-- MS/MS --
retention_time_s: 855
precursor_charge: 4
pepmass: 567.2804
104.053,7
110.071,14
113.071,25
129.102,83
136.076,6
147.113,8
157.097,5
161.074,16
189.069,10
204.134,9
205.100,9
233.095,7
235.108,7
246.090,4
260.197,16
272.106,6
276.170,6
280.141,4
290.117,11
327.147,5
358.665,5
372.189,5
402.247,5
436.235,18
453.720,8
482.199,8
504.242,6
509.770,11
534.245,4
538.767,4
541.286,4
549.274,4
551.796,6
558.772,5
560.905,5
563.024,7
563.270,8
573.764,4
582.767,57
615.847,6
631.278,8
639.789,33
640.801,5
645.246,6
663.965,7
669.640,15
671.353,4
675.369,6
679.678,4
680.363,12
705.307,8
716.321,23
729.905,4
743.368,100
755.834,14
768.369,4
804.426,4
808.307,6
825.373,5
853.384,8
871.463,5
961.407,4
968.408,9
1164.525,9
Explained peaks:
| m/z | ion |
|---|---|
| 147.113 | y1+ |
| 260.197 | y2+ |
| 675.369 | y6+ |
| 804.426 | y7+ |
| 551.796 | y10++ |
| 615.847 | y11++ |
| 680.363 | y12++ |
| 729.905 | y13++ |
| 541.286 | y14+++ |
| 679.678 | y18+++ |
| 538.767 | y19++++ |
| 645.246 | b6+ |
| 808.307 | b7+ |
| 1164.525 | b10+ |
| 582.767 | b10++ |
| 669.640 | b18+++ |
| 129.102 | y1-H2O+ |
| 671.353 | y12-H2O++ |
| 573.764 | b10-H2O++ |
| 563.024 | prec-NH3++++ |
| 136.076 | imm(Y) |
| 563.270 | prec-NH3++++ iso1 |
Putative peptide: NDKDGDYVEKGQLEGSRDLK
Confidence in the match: 99%
Elemental formula: C94H152N28O37 | Monoisotopic mass: 2265.0873 Da | Mass error: +2.3 ppm | Explained intensity: 38% | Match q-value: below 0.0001 | Protein match: Hyalurononglucosaminidase (Amuc_0052, B2ULA9) | Location: 646-665 | Taxon: Akkermansia muciniphila | Precursor neutral mass: 2265.092 Da | Order not fixed by the main ion series: K3-D6, G11-L13, G15-D18

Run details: The sample was obtained from Akkermansia muciniphila ATCC BAA-835. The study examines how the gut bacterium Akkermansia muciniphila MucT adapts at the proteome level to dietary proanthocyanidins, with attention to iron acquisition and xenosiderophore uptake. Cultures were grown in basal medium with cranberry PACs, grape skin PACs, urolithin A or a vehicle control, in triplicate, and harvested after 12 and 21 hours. Peptides were generated by digestion with trypsin. Mass spectrometer: Orbitrap Exploris 480. Fragmentation method: HCD.